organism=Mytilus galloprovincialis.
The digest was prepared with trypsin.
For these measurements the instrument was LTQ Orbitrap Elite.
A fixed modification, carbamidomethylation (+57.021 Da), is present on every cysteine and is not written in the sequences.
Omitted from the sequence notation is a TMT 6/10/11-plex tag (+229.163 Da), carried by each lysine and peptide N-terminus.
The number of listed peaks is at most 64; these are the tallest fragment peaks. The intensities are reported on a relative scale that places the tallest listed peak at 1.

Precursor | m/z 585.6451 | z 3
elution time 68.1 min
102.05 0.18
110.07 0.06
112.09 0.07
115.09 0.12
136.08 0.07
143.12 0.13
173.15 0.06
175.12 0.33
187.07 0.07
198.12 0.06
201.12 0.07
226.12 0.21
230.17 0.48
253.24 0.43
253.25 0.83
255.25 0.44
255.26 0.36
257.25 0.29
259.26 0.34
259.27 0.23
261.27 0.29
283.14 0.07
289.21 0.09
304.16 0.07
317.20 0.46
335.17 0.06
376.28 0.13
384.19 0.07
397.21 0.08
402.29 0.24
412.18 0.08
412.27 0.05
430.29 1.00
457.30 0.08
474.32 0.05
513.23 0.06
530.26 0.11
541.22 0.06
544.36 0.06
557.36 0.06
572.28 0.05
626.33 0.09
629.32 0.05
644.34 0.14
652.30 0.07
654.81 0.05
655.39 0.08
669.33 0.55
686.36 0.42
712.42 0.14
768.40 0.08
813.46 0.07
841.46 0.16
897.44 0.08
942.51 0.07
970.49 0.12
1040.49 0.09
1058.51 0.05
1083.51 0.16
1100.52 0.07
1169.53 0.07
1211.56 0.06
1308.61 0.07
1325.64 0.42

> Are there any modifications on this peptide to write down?
No, none.

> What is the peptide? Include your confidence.
SIPQGEEVPERER
Confidence: firm, 99%

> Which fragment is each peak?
{"E immonium": 102.05, "R-NH3 immonium": 112.09, "y1": 175.12, "internal GE": 187.07, "internal PQ-CO": 198.12, "internal PQ": 226.12, "tag ion": 230.17, "internal PQG": 283.14, "a1": 289.21, "y2": 304.16, "b1": 317.20, "y5-NH3 2+": 335.17, "a2": 402.29, "internal PQGE": 412.18, "b2-H2O": 412.27, "b2": 430.29, "internal PQGEE": 541.22, "y4-NH3": 572.28, "y11-NH3 2+": 654.81, "b4": 655.39, "y5-NH3": 669.33, "y5": 686.36, "b5": 712.42, "y6-NH3": 768.40, "a6": 813.46, "b6": 841.46, "y7-NH3": 897.44, "a7": 942.51, "b7": 970.49, "y9-NH3": 1083.51, "y9": 1100.52, "y10-NH3": 1211.56, "y11-NH3": 1308.61, "y11": 1325.64}

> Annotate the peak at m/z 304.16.
That's y2 at m/z 304.16, in other words the last 2 residues (ER), charge 1+.

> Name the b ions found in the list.
b1, b2, b4, b5, b6 and b7.

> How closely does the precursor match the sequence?
The calculated m/z comes out at 585.6460, for an error of -1.5 ppm.